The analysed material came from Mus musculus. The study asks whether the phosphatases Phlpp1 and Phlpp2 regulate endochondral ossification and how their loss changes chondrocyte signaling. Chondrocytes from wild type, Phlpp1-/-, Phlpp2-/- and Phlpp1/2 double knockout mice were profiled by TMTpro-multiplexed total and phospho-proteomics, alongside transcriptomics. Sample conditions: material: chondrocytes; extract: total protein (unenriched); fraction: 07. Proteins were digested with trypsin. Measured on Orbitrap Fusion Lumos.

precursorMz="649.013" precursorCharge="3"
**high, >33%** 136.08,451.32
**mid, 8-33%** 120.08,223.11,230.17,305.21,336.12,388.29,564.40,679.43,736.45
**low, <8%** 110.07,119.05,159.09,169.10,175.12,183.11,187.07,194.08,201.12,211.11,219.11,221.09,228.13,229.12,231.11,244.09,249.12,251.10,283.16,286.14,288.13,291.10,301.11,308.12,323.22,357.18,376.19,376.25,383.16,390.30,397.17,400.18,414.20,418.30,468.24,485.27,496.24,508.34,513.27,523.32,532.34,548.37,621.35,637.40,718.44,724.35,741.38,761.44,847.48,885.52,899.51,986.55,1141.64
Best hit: LNEGVVEFASYGDLK[TMTpro]
Reliability: 0.99
Modifications: a TMTpro tag on K15 | Monoisotopic mass: 1944.0165 Da | Matched intensity: 75% | Bond coverage: 11 of 14 | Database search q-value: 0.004 | Protein's organism: Mus musculus | Neutral mass: 1944.017 Da | Residues the ladder does not order: L1-N2, V6-E7, F8-A9
Identified fragments:
ion	m/z
imm F	120.08
imm Y	136.08
int EG	187.07
int VE-CO	201.12
b2-NH3	211.11
int FA	219.11
int YG	221.09
int SY-CO	223.11
b2	228.13
int VE	229.12
int NE	244.09
int SY	251.10
int EGV	286.14
int NEG	301.11
cleaved tag	305.21
int SYG	308.12
int YGD	336.12
b3	357.18
int VEF	376.19
b4-NH3	397.17
int NEGV	400.18
b4	414.20
y1	451.32
a5	485.27
b5-NH3	496.24
b5	513.27
y2	564.40
y3	679.43
y4-H2O	718.44
b7-NH3	724.35
y4	736.45
b7	741.38
y5	899.51
y6	986.55